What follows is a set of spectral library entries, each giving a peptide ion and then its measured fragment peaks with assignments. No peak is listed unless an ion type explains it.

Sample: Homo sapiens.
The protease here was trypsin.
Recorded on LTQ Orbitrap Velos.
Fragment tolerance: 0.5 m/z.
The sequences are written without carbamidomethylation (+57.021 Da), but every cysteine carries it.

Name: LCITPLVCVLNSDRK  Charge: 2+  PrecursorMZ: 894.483
303.3 9 y2
470.0 9 b4-H2O
488.2 9 b4
619.0 13 y5
650.8 68 y11^2+
732.3 15 y6
757.8 18 y13^2+
797.5 10 b7
885.2 15 prec-H2O^2+
991.5 38 y8
992.6 11 y8 13C
1090.5 8 y9
1203.6 9 y10
1300.5 100 y11
1301.6 40 y11 13C
1401.7 17 y12
1514.6 14 y13
Confidence: almost certain

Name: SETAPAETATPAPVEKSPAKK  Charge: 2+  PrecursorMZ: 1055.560
530.4 16 y5
769.2 14 b8-H2O
861.6 100 y17^2+
896.9 13 y18^2+
941.2 10 b10-H2O
942.2 7 b10-H2O 13C
947.6 47 y19^2+
982.5 25 b20^2+
983.3 69 y9
1046.4 12 prec-H2O^2+
1151.5 95 y11
1152.5 43 y11 13C
1252.6 29 y12
1323.8 8 y13
1424.6 28 y14
1425.8 22 y14 13C
1434.4 8 b15-H2O
1452.6 7 b15
1580.7 8 b16
1667.7 7 b17
1668.5 8 b17 13C
1721.9 15 y17
Confidence: almost certain

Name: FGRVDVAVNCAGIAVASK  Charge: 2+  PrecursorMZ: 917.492
305.1 21 y3
361.2 18 b3
404.1 12 y4
475.2 23 y5
575.3 100 b5
645.3 21 y7
674.3 34 b6
675.3 15 b6 13C
745.5 39 b7
746.5 10 b7 13C
815.4 13 y16^2+
816.3 20 a8
844.3 62 b8
845.2 13 b8 13C
876.5 15 y9
908.5 42 prec-H2O^2+
958.5 19 b9
959.3 10 b9 13C
990.4 30 y10
1089.4 19 y11
1118.5 20 b10
1160.5 18 y12
1189.4 29 b11
1190.6 9 b11 13C
1246.7 24 b12
1259.3 43 y13
1260.4 34 y13 13C
1331.5 16 a13
1359.5 43 b13
1360.5 28 b13 13C
1430.5 61 b14
1431.5 19 b14 13C
1501.7 18 a15
1529.5 45 b15
1530.6 32 b15 13C
1600.6 65 b16
1601.6 40 b16 13C
Confidence: almost certain